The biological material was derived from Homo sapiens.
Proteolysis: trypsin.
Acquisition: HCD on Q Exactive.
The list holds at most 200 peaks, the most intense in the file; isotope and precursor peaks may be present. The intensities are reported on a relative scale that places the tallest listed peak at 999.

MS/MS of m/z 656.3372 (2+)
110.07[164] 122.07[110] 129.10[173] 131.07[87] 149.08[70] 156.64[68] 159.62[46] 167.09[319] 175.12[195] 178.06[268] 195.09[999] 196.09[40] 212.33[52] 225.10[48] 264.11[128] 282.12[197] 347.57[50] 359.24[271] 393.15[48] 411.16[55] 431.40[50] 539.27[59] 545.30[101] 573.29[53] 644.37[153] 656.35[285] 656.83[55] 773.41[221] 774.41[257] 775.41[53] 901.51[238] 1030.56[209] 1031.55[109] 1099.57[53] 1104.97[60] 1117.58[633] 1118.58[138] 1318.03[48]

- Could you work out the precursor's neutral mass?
  By the relation M = (m/z − 1.00728) × 2, M is 1310.660 Da.

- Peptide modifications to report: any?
  No modifications to list.

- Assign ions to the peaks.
  195.09 -> b2, 1117.58 -> y10, 167.09 -> a2, 359.24 -> y3, 901.51 -> y8, 773.41 -> y7, 1030.56 -> y9, 282.12 -> b3, 175.12 -> y1, 110.07 -> immonium H, 644.37 -> y6, 1118.58 -> y10 M+1, 264.11 -> b3-H2O, 545.30 -> y5, 411.16 -> b4, 1099.57 -> y10-H2O, 393.15 -> b4-H2O, 196.09 -> b2 M+1

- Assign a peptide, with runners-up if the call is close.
  GHSEKEVADAIR - almost certain